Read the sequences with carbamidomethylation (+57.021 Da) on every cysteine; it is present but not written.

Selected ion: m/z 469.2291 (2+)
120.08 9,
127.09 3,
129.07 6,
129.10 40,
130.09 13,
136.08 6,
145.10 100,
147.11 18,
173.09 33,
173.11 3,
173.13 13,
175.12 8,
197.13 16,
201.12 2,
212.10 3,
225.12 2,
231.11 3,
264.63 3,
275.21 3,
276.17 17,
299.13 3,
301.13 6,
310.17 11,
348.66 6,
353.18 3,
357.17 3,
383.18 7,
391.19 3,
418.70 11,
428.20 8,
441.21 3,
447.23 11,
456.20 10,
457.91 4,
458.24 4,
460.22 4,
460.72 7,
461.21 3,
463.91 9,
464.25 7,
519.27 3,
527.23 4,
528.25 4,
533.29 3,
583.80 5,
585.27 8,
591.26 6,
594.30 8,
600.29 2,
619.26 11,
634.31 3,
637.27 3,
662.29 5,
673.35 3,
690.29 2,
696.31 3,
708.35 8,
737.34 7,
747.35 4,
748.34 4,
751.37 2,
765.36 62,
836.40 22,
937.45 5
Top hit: TAGNFHYK [very high]
PTMs: none
Molecular formula: C43H60N12O12
Calculated monoisotopic mass: 936.4454 Da
Share of listed intensity explained: 65%
Backbone bonds with an ion: 7 of 7
Protein match: F-box domain-containing protein (fbxc-50, O16541)
Protein positions: 236-243
Species: Caenorhabditis elegans
Stretches of unproven order: none
Assignments: 120.08 immonium F, 129.07 internal AG, 129.10 y1-H2O, 130.09 y1-NH3, 136.08 immonium Y, 145.10 a2, 147.11 y1, 173.09 b2, 212.10 b3-H2O, 301.13 internal HY, 310.17 y2, 383.18 y6(2+), 418.70 y7(2+), 447.23 y3, 456.20 internal GNFH, 460.22 parent-H2O(2+), 594.30 y4, 708.35 y5, 748.34 y6-NH3, 765.36 y6, 836.40 y7, 937.45 parent

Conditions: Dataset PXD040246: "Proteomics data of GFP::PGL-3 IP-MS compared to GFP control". Biological source: Caenorhabditis elegans. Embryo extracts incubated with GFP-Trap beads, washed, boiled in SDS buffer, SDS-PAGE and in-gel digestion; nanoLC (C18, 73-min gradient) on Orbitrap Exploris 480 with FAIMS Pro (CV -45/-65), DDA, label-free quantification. The sample: material: embryos; treatment: heat stress (26 °C); extract: GFP-Trap immunoprecipitation. The enzyme used for digestion was trypsin. Fragmentation was carried out by HCD, with Orbitrap Exploris 480 as the instrument.